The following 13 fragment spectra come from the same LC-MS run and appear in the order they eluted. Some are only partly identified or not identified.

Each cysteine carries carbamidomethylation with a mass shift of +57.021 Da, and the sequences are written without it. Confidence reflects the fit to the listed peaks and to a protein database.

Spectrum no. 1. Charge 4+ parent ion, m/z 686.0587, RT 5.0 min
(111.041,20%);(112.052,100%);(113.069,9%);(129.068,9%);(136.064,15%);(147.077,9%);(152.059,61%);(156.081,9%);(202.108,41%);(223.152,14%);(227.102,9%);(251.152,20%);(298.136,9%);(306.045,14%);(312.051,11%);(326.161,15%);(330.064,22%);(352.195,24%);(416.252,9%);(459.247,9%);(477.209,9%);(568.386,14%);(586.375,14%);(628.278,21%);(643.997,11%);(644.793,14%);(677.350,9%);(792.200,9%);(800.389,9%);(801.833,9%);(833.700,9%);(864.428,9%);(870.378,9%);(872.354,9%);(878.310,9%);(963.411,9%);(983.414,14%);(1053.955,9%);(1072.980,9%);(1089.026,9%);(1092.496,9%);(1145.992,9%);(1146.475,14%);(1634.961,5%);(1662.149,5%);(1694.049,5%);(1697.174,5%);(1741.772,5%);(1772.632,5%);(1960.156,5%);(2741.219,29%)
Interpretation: LHTVPEVAEEEGDKDEYHDASDKQ
Conf.: probable
Precursor error: -1.6 ppm
Stretches of unproven order: L1-H2, P5-E6, A8-E16, Y17-K23
Fragment matches:
147.077 y1+
963.411 y8+
983.414 y17++
1145.992 y20++
251.152 b2+
352.195 b3+
677.350 b6+
129.068 y1-H2O+
223.152 a2+
2741.219 parent+

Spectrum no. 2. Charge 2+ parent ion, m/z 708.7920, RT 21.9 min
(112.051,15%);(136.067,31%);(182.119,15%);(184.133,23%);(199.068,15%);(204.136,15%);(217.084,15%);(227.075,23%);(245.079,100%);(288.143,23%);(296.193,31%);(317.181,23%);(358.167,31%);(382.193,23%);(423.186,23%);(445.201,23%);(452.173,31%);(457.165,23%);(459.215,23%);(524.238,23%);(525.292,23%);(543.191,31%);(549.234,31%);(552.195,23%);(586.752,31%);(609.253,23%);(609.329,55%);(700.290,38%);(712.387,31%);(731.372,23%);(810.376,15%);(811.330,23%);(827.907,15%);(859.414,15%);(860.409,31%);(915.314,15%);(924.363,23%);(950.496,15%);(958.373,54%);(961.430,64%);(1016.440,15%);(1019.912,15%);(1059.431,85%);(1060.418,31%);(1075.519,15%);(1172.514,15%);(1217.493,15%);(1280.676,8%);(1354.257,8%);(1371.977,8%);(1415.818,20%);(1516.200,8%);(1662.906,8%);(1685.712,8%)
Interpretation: DELTEEESLS(ph)GK
Conf.: favoured
Other candidates: DELTEEES(ph)LSGK [outside chance]
Fragment matches (best match):
204.136 y2+
700.290 y6+
958.373 y8+
1059.431 y9+
1172.514 y10+
586.752 y10++
245.079 b2+
358.167 b3+
459.215 b4+
731.372 y7-H3PO4+
811.330 y7-H2O+
860.409 y8-H3PO4+
961.430 y9-H3PO4+
217.084 a2+

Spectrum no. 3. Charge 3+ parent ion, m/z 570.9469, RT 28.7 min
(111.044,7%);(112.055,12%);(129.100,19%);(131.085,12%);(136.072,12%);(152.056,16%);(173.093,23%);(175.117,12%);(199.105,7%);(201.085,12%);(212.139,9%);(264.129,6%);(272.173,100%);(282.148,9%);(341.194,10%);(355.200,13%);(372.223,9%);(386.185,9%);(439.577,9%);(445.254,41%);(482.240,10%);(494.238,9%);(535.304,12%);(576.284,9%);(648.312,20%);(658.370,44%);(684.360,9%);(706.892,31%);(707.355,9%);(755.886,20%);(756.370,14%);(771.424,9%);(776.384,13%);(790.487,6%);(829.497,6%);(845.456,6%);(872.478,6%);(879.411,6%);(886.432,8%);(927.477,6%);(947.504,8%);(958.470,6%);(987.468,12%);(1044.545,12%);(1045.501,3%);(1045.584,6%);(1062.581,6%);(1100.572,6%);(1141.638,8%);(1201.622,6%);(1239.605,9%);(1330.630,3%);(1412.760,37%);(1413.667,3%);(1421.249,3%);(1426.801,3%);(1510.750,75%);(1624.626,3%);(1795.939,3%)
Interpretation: AEPPTLDTPRPPS(ph)PR
Conf.: secure
Precursor error: +3.0 ppm
Stretches of unproven order: A1-E2, P4-D7, P9-S13
Fragment matches:
175.117 y1+
272.173 y2+
886.432 y7+
987.468 y8+
494.238 y8++
1413.667 y12+
707.355 y12++
1510.750 y13+
755.886 y13++
201.085 b2+
341.194 y3-H3PO4+
535.304 y5-H3PO4+
386.185 y6-H2O++
445.254 y8-H3PO4++
658.370 y12-H3PO4++
1412.760 y13-H3PO4+
706.892 y13-H3PO4++
173.093 a2+

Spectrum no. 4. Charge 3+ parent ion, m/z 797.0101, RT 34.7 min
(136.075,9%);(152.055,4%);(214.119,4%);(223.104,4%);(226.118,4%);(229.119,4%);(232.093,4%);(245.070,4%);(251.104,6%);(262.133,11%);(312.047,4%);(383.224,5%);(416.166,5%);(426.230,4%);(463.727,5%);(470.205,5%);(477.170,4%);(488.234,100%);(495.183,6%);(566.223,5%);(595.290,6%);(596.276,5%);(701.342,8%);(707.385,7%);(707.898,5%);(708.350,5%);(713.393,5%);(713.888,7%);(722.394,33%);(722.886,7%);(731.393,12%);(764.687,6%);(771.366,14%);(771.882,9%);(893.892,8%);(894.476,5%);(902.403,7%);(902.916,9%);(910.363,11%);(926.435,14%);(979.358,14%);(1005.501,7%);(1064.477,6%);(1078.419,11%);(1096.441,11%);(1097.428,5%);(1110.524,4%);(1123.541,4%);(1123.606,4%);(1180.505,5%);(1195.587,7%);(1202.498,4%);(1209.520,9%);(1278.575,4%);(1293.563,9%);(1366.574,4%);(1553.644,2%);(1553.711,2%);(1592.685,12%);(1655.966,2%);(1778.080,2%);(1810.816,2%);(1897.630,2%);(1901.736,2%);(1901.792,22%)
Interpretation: YSDEADTQSVISS(ph)PQNVPEDK
Conf.: favoured
Other candidates: YSDEADTQSVIS(ph)SPQNVPEDK [outside chance]
Fragment matches (best match):
488.234 y4+
701.342 y6+
463.727 y8++
1180.505 y10+
1293.563 y11+
251.104 b2+
1096.441 b10+
1209.520 b11+
1901.792 b17+
1195.587 y11-H3PO4+
1064.477 y20-H3PO4++
477.170 b4-H2O+
979.358 b9-H2O+
1078.419 b10-H2O+
223.104 a2+
214.119 int(NV)
226.118 int(PQ)
136.075 imm. Y

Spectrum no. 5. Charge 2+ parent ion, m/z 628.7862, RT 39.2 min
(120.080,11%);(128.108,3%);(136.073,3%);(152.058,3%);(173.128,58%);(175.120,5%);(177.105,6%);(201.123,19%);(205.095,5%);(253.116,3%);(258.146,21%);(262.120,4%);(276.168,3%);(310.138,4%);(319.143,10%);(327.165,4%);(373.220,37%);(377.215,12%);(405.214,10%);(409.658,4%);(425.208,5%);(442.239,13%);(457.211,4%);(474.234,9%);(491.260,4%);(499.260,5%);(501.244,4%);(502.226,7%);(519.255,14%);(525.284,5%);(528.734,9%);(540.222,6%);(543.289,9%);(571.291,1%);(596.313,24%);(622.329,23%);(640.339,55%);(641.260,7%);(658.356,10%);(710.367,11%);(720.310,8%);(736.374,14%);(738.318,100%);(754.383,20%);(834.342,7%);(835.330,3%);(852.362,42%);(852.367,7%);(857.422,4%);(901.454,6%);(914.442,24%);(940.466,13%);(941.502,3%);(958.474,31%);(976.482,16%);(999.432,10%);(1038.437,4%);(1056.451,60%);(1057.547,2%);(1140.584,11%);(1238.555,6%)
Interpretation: SIGFNPTS(ph)PTR
Conf.: secure
Precursor error: -1.6 ppm
Stretches of unproven order: S1-I2
Fragment matches:
175.120 y1+
276.168 y2+
373.220 y3+
540.222 y4+
641.260 y5+
738.318 y6+
852.362 y7+
999.432 y8+
1056.451 y9+
528.734 y9++
201.123 b2+
258.146 b3+
405.214 b4+
519.255 b5+
442.239 y4-H3PO4+
543.289 y5-H3PO4+
640.339 y6-H3PO4+
720.310 y6-H2O+
754.383 y7-H3PO4+
834.342 y7-H2O+
835.330 y7-NH3+
901.454 y8-H3PO4+
958.474 y9-H3PO4+
1038.437 y9-H2O+
501.244 b5-H2O+
502.226 b5-NH3+
173.128 a2+
491.260 a5+
262.120 int(FN)
319.143 int(GFN)
120.080 imm. F

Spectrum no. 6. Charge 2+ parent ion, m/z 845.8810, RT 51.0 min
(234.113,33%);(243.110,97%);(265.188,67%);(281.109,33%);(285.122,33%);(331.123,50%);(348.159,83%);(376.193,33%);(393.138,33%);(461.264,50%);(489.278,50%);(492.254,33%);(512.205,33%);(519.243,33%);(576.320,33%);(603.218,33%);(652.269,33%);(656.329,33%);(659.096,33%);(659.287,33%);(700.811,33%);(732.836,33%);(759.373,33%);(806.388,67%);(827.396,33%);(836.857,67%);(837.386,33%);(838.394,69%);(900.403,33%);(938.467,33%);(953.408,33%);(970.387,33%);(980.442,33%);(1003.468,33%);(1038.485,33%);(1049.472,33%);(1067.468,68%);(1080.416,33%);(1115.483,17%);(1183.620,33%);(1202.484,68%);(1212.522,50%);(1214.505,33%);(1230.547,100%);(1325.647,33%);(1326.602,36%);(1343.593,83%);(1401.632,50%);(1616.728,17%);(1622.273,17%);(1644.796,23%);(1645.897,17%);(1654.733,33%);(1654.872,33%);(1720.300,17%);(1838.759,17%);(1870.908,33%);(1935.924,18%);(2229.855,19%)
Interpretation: FLDISDFDNYIGGQS
Conf.: secure
Precursor error: -2.8 ppm
Stretches of unproven order: F1-D3, D6-F7, G12-S15
Fragment matches:
1115.483 y10+
1202.484 y11+
376.193 b3+
489.278 b4+
838.394 b7+
953.408 b8+
1067.468 b9+
1230.547 b10+
1343.593 b11+
331.123 y4-NH3+
1049.472 b9-H2O+
1212.522 b10-H2O+
1326.602 b11-NH3+
837.386 parent-NH3++
243.110 int(GGQ)
393.138 int(DNY)

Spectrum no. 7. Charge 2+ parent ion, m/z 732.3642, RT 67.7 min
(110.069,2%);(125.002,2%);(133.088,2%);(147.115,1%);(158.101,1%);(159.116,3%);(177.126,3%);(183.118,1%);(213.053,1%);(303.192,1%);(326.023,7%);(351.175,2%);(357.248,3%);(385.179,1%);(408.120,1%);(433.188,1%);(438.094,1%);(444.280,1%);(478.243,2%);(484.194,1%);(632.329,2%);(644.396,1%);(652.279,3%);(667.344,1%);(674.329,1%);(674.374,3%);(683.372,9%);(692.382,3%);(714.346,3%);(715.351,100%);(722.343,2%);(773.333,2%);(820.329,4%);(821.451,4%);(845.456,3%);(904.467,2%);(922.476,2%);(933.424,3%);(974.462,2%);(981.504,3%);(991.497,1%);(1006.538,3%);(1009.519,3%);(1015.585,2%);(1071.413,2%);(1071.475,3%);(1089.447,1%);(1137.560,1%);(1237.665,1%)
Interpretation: (pyro)-QRT(ph)GLSNLSSPLK
Conf.: probable
Other candidates: (pyro)-QRTGLS(ph)NLSSPLK [outside chance]
Precursor error: -2.9 ppm
Stretches of unproven order: Q1-T3, G4-N7, P11-L12
Fragment matches (best match):
147.115 y1+
357.248 y3+
444.280 y4+
644.396 y6+
1015.585 y10+
820.329 b7+
933.424 b8+
351.175 b3-H3PO4+
922.476 b9-H3PO4+
1009.519 b10-H3PO4+
683.372 parent-H3PO4++

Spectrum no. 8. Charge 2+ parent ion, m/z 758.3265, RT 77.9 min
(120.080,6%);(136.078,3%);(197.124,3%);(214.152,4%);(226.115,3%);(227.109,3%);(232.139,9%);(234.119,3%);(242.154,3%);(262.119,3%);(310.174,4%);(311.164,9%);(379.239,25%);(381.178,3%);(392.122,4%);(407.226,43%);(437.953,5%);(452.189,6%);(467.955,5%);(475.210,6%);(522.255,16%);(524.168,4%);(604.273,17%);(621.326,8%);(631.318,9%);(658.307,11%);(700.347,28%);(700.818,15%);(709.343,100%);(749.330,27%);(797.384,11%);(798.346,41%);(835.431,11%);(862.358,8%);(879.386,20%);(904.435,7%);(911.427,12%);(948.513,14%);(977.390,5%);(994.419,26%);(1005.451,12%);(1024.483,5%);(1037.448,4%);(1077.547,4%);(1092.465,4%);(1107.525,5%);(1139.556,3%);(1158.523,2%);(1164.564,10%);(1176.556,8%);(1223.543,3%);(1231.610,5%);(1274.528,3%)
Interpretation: SS(ph)PSELDVVDPYK
Conf.: uncertain
Other candidates: S(ph)SPSELDVVDPYK [outside chance]
Fragment matches (best match):
310.174 y2+
407.226 y3+
522.255 y4+
621.326 y5+
835.431 y7+
948.513 y8+
1077.547 y9+
1164.564 y10+
631.318 y11++
994.419 b9+
709.343 parent-H3PO4++
749.330 parent-H2O++
136.078 imm. Y

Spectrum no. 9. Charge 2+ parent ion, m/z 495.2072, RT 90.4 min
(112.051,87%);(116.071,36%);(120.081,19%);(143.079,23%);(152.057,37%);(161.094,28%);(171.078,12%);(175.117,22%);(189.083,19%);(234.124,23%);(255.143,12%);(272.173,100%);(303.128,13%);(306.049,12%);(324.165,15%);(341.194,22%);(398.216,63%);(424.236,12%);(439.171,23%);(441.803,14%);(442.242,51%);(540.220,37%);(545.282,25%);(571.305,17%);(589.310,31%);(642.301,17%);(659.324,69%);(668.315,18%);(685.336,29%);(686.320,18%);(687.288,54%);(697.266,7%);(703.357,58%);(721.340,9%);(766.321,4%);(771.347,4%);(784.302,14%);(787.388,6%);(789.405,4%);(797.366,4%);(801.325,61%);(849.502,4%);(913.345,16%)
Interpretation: STNFTS(ph)PR
Conf.: secure
Precursor error: -1.7 ppm
Stretches of unproven order: S1-T2
Fragment matches:
175.117 y1+
272.173 y2+
439.171 y3+
540.220 y4+
687.288 y5+
801.325 y6+
189.083 b2+
303.128 b3+
255.143 y2-NH3+
341.194 y3-H3PO4+
442.242 y4-H3PO4+
589.310 y5-H3PO4+
703.357 y6-H3PO4+
784.302 y6-NH3+
171.078 b2-H2O+
161.094 a2+
120.081 imm. F

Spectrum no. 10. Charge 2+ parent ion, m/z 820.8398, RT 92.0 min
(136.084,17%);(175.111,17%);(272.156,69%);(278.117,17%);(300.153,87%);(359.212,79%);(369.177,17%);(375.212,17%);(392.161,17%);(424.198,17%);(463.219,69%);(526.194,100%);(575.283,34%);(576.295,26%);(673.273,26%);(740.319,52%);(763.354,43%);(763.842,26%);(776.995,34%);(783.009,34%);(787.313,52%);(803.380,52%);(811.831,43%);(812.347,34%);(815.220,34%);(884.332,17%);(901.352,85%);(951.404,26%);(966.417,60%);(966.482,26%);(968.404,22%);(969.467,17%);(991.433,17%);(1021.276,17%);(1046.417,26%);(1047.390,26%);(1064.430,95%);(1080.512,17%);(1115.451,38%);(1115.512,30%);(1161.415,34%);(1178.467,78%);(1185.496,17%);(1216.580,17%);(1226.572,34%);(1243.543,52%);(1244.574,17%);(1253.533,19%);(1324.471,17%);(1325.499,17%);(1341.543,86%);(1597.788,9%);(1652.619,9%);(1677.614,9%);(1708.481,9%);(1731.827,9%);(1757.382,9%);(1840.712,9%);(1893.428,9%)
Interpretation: (ac)-SGLYNYNNFSPS(ph)R
Conf.: favoured
Other candidates: (ac)-SGLYNYNNFS(ph)PSR [outside chance]
Fragment matches (best match):
526.194 y4+
673.273 y5+
787.313 y6+
901.352 y7+
1064.430 y8+
1178.467 y9+
1341.543 y10+
300.153 b3+
463.219 b4+
740.319 b6+
968.404 b8+
575.283 y5-H3PO4+
803.380 y7-H3PO4+
884.332 y7-NH3+
1046.417 y8-H2O+
1047.390 y8-NH3+
1161.415 y9-NH3+
1243.543 y10-H3PO4+
1185.496 b10-NH3+
272.156 a3+
811.831 parent-H2O++

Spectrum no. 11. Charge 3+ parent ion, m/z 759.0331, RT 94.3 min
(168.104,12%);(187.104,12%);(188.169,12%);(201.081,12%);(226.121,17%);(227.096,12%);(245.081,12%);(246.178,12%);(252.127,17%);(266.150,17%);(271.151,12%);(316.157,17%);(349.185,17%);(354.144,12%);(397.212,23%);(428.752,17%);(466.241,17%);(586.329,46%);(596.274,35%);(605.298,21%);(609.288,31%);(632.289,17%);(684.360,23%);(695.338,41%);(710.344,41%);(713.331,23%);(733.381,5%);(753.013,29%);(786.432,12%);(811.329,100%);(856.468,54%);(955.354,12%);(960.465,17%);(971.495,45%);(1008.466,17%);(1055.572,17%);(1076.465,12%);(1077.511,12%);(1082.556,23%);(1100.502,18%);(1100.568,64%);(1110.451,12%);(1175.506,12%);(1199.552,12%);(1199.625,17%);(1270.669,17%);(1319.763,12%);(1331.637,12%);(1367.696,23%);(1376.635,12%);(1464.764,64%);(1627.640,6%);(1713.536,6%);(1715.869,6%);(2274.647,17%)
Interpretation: VSSQS(ph)IEPPAVEDPQIELEK
Conf.: uncertain
Other candidates: VSS(ph)QSIEPPAVEDPQIELEK [outside chance]; VS(ph)SQSIEPPAVEDPQIELEK [outside chance]
Fragment matches (best match):
856.468 y7+
971.495 y8+
1100.568 y9+
1199.625 y10+
1270.669 y11+
1367.696 y12+
684.360 y12++
1464.764 y13+
811.329 b7+
1076.465 b10+
1082.556 y9-H2O+
753.013 parent-H2O+++
266.150 int(PPA)
397.212 int(PAVE)
609.288 int(PPAVED)

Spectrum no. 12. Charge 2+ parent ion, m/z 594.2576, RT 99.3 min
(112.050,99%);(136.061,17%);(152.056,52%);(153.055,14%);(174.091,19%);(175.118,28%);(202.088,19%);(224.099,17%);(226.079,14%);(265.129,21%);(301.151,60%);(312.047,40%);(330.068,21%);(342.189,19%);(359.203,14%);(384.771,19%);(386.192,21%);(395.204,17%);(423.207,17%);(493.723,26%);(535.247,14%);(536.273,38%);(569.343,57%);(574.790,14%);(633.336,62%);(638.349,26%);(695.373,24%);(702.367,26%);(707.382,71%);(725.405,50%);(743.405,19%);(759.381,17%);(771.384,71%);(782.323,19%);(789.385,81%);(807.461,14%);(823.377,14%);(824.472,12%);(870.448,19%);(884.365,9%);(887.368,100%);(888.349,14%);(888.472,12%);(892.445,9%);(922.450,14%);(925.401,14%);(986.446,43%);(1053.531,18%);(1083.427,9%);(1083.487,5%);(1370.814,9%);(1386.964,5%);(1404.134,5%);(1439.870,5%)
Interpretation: NSVSS(ph)PIM(ox)TR
Conf.: probable
Precursor error: -3.9 ppm
Stretches of unproven order: N1-S2, S4-S5, P6-I7, M8-T9
Fragment matches:
175.118 y1+
423.207 y3+
633.336 y5+
887.368 y7+
986.446 y8+
493.723 y8++
301.151 b3+
359.203 y3-CH4SO+
569.343 y5-CH4SO+
702.367 y6-H3PO4+
782.323 y6-H2O+
789.385 y7-H3PO4+
823.377 y7-CH4SO+
395.204 y7-H3PO4++
888.472 y8-H3PO4+

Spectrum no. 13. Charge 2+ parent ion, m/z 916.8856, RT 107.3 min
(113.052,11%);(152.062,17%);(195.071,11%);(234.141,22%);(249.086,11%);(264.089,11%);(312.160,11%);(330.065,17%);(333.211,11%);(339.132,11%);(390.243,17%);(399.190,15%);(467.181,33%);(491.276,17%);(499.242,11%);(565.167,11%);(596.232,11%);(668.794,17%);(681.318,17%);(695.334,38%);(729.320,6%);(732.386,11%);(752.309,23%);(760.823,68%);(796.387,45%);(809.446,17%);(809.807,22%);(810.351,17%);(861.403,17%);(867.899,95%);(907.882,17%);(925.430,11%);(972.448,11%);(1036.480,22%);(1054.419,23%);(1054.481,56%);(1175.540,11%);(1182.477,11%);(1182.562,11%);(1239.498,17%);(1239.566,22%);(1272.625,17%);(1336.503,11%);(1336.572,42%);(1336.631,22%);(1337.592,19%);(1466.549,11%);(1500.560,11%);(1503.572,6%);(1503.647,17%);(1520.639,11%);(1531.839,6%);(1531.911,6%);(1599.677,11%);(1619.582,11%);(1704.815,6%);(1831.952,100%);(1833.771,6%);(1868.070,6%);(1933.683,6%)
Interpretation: TIDS(ph)PGQEETGM(ox)TGVSK
Conf.: secure
Precursor error: +1.1 ppm
Stretches of unproven order: T1-I2, G6-Q7, G11-M12, T13-G14, S16-K17
Fragment matches:
234.141 y2+
333.211 y3+
491.276 y5+
695.334 y7+
796.387 y8+
925.430 y9+
1054.481 y10+
1239.566 y12+
1336.631 y13+
668.794 y13++
752.309 y14++
809.807 y15++
1500.560 b14+
732.386 y8-CH4SO+
1036.480 y10-H2O+
1520.639 y15-H3PO4+
760.823 y15-H3PO4++
312.160 b3-H2O+
399.190 b4-H3PO4+
681.318 b7-H3PO4+
810.351 b8-H3PO4+
867.899 parent-H3PO4++
907.882 parent-H2O++

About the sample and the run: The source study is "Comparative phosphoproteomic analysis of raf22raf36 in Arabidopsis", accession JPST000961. organism=Arabidopsis thaliana. Phosphopeptide-enriched protein digests from Arabidopsis plants analysed by LC-MS/MS on a TripleTOF 5600. Proteins were subjected to digestion with trypsin. Recorded on TripleTOF 5600.